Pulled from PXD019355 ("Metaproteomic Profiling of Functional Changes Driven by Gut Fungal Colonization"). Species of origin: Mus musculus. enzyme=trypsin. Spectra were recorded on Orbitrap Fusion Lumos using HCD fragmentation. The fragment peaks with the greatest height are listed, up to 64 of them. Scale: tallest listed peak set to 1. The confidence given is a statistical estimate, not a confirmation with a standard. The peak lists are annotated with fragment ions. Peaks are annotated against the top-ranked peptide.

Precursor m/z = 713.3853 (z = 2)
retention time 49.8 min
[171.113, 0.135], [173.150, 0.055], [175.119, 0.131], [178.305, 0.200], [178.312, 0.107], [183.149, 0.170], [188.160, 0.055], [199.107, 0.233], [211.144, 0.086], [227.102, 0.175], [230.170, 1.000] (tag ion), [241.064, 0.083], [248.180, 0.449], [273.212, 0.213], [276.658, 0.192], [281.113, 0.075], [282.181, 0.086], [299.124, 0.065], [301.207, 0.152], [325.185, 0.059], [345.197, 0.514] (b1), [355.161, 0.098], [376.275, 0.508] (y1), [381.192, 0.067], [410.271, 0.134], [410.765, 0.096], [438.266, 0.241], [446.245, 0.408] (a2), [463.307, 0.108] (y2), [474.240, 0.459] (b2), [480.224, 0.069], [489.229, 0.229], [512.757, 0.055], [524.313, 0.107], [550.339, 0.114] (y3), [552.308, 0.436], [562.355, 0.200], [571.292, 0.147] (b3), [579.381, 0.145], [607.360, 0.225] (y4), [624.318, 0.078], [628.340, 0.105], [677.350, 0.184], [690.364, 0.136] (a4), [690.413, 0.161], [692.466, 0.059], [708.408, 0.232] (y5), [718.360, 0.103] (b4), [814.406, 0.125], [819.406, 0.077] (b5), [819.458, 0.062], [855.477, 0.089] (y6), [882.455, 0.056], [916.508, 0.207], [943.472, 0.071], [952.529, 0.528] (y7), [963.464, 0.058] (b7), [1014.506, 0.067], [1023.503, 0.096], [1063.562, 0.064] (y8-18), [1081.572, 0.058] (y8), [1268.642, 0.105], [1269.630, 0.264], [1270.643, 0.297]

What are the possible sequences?
[TMT6plex]-DEPFTGSSK[TMT6plex]
Reliability: 0.99

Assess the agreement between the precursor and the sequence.
The theoretical value, m/z 713.3849, yields a relative error of +0.5 ppm.